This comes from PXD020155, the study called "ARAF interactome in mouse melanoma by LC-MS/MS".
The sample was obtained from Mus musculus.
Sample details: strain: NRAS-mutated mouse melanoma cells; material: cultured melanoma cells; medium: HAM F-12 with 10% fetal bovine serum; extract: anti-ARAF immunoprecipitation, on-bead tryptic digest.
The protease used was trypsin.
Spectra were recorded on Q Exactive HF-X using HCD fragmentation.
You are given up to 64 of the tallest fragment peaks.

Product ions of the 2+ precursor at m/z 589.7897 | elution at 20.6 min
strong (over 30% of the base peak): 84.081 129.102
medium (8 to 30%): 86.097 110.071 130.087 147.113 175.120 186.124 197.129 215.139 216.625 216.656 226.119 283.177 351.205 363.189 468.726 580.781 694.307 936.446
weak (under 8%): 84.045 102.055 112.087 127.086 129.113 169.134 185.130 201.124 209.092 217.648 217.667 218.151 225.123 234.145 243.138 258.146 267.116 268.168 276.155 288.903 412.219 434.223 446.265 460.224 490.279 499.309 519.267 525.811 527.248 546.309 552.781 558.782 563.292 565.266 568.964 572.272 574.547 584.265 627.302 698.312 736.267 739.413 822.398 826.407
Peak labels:
84.05 → immonium E-H2O
84.08 → immonium K-NH3
86.10 → immonium L/I
102.06 → a1+
129.10 → y1-H2O+
130.09 → y1-NH3+
147.11 → y1+
215.14 → a2+
225.12 → b2-H2O+
243.14 → b2+
258.15 → y2-H2O+
276.16 → y2+
363.19 → y3+
434.22 → y4+
460.22 → internal-KEMA
468.73 → y8++
565.27 → y5+
580.78 → prec-H2O++
694.31 → y6+
822.40 → y7+
936.45 → y8+
First choice: ELNKEMASEK (almost certain, 99%)
PTMs: none; Chemical formula: C48H83N13O19S; Error: -0.0 ppm; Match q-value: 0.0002; Order not fixed by the main ion series: E1-L2